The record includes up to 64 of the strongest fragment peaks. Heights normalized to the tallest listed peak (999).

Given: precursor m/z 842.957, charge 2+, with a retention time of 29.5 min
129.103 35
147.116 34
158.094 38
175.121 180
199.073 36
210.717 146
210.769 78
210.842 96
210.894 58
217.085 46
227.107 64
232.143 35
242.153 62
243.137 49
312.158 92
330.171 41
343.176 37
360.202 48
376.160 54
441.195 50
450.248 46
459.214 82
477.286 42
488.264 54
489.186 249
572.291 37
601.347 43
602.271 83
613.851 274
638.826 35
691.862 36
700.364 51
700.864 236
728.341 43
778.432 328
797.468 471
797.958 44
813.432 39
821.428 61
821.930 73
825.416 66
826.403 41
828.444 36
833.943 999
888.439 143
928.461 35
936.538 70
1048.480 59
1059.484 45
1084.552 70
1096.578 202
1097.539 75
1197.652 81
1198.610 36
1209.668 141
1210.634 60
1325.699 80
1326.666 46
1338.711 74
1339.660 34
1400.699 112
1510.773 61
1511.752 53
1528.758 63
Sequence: ESLELC[Carbamidomethyl]RPVLQQGR, 99%
Calculated monoisotopic mass: 1683.8726 Da | Explained intensity: 63% | Cleavages seen: 12 of 13 | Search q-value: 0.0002 | From protein: Clathrin heavy chain 1 (CLTC, Q00610) | Species: Homo sapiens
Assigned peaks: 833.94 is parent-H2O^2; 797.47 is y7; 778.43 is y13^2; 613.85 is y10^2; 1096.58 is y9-NH3; 175.12 is y1; 888.44 is b7; 1209.67 is y10-NH3; 312.16 is b3-H2O; 459.21 is b4; 1197.65 is b10; 1325.70 is b11; 1338.71 is y11-NH3; 1084.55 is b9; 936.54 is y8-NH3; 242.15 is int(LQ); 1510.77 is b13; 488.26 is y4; 441.20 is b4-H2O; 243.14 is int(LE); 360.20 is y3; 217.09 is b2; 601.35 is y5; 477.29 is y8^2; 330.17 is b3; 158.09 is y1-NH3; 572.29 is b5; 343.18 is y3-NH3; 199.07 is b2-H2O; 232.14 is y2

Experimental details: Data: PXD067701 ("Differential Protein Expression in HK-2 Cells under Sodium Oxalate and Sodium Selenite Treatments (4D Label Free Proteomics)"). The sample originates from Homo sapiens. Experimental condition: strain: HK-2; material: cells. The digestion used trypsin. Acquired on Q Exactive with HCD.